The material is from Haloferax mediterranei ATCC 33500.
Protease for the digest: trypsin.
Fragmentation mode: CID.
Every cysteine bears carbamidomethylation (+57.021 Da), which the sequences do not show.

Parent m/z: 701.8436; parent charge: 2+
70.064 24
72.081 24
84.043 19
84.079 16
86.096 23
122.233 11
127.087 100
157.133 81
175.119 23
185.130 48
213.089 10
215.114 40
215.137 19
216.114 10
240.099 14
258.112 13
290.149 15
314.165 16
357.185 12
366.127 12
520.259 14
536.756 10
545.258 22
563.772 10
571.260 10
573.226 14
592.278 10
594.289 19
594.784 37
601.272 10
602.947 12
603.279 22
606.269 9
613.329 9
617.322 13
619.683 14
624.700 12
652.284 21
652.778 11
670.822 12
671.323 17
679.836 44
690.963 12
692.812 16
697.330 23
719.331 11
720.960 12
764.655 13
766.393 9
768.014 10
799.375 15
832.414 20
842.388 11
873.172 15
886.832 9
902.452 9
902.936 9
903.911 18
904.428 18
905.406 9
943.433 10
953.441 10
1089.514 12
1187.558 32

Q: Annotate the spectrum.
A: [(175.119, "y1 +R"), (290.149, "y2 +D"), (719.331, "y6"), (832.414, "y7 +L"), (1089.514, "y9 +QE"), (545.258, "y9²⁺"), (185.130, "b2 +AI"), (314.165, "b3 +E"), (799.375, "b7"), (943.433, "y8-H2O"), (536.756, "y9-NH3²⁺"), (601.272, "y10-NH3²⁺"), (157.133, "a2"), (84.043, "imm E-H2O"), (86.096, "imm L/I")]

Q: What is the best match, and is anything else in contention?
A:
#1 AIEQELDNSLDR | 99%